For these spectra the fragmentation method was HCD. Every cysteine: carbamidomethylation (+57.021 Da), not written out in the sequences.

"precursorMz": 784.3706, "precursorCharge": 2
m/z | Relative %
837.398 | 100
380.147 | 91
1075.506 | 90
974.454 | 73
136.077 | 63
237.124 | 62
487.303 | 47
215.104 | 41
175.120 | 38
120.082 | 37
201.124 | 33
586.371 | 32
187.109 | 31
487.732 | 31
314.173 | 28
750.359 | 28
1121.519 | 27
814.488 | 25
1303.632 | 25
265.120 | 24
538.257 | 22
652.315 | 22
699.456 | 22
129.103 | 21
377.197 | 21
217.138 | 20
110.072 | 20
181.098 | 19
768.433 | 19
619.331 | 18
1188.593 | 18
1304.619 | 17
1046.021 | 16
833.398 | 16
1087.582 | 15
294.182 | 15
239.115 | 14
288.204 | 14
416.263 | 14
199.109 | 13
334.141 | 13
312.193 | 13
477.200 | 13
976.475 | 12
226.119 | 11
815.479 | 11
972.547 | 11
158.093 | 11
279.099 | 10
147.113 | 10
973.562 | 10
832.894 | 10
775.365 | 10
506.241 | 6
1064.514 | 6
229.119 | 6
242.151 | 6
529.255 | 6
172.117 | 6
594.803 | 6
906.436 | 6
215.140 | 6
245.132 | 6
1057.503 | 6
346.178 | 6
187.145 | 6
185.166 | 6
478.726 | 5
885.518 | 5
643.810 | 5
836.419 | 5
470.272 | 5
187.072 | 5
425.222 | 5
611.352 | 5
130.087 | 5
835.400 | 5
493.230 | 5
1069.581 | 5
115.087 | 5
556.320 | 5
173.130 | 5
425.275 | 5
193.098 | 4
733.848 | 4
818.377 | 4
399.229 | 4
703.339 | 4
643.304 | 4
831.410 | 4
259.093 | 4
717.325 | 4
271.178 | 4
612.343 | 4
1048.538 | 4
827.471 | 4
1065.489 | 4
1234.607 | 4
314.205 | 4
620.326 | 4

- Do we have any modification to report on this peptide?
  No.

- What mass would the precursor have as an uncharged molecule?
  1566.727 Da. Working: subtract the proton mass 1.00728 from the m/z, then multiply by 2.

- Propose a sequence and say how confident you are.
  TYDITHSMLEAMR (99%)

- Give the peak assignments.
  y1 +R (175.12), y3 +AM (377.20), y4 +E (506.24), y5 +L (619.33), y6 +M (750.36), y7 +S (837.40), y8 +H (974.45), y8++ (487.73), y9 +T (1075.51), y9++ (538.26), y10 +I (1188.59), y10++ (594.80), y11 +D (1303.63), y11++ (652.32), y12++ +Y (733.85), b2 +TY (265.12), b3 +D (380.15), b4 +I (493.23), b7 +THS (818.38), y1-NH3 (158.09), y8-H2O++ (478.73), y9-H2O (1057.50), y9-H2O++ (529.26), y11-H2O++ (643.30), y11-NH3++ (643.81), a2 (237.12), prec-H2O++ (775.37), IT-CO internal (187.15), DI-CO internal (201.12), IT internal (215.14), ML-CO internal (217.14), DI internal (229.12), TH internal (239.12), ML internal (245.13), YD internal (279.10), LEA internal (314.17), immonium H (110.07), immonium Y (136.08)

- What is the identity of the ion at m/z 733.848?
  Peak at m/z 733.848, assigned y12++: the last 12 residues (YDITHSMLEAMR), charge 2+.

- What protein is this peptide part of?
  Protein O-glucosyltransferase 3 (POGLUT3, Q7Z4H8), residues 275 to 287.

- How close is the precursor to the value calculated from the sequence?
  Theoretical m/z = 784.3658, thus error = +6.1 ppm.

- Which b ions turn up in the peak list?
  b2, b3, b4 and b7.